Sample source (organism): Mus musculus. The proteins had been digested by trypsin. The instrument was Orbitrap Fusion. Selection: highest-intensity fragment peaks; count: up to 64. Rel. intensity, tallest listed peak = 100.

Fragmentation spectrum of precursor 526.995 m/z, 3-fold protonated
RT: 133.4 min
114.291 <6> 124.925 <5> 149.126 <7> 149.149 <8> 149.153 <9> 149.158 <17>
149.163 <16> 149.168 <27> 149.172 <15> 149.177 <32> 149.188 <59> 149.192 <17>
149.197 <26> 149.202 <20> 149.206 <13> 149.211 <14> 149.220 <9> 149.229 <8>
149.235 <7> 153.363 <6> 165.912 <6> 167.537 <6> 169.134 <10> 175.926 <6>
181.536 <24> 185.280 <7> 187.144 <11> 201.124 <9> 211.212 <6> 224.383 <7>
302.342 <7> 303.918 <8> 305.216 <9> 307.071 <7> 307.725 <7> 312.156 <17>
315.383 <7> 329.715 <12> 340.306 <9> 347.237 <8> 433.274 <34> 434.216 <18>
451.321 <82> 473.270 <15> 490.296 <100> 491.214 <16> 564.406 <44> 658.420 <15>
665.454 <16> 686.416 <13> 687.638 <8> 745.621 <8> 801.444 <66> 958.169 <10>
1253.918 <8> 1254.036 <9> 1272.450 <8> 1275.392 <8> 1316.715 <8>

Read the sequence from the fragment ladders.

For the precursor at m/z 526.995 in charge state 3+, the neutral mass is 1577.963 Da.

Reading the y ions from the C-terminus, with water plus a proton (19.018) as the start:
y1 451.321: +432.303 = K(+304.21)
y2 564.406: +113.085 = L/I
y3 665.454: +101.048 = T
MH+ minus the last y ion: 913.52 = residues not identified by this step

b series, read from the N-terminus, beginning at a proton (1.007):
b1 433.274: +432.267 = Q with the terminal +304.21
b2 490.296: +57.022 = G
b4 686.416: +196.120 = a gap that may be P + V (this step gives no order)
b5 801.444: +115.028 = D

Given the precursor mass, the b ion at 801.444 and the y ion at 665.454 break bonds that are 113.08 apart: L/I

Together the steps give (+304.21)-QG[196.120 Da]DLTLK(+304.21), with each open stretch written as its mass. Mass does not tell L from I, so L stands for either.

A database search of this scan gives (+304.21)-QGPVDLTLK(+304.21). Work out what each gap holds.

Gap 196.120 -> PV (196.121)
Peptide mass: 1577.964 Da (calculated).

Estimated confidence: 99%
Matched peaks: 490.296 (b2), 451.321 (y1), 801.444 (b5), 564.406 (y2), 433.274 (b1), 312.156 (int(PVD)), 665.454 (y3), 658.420 (a4), 473.270 (b2-NH3), 686.416 (b4), 305.216 (intact tag)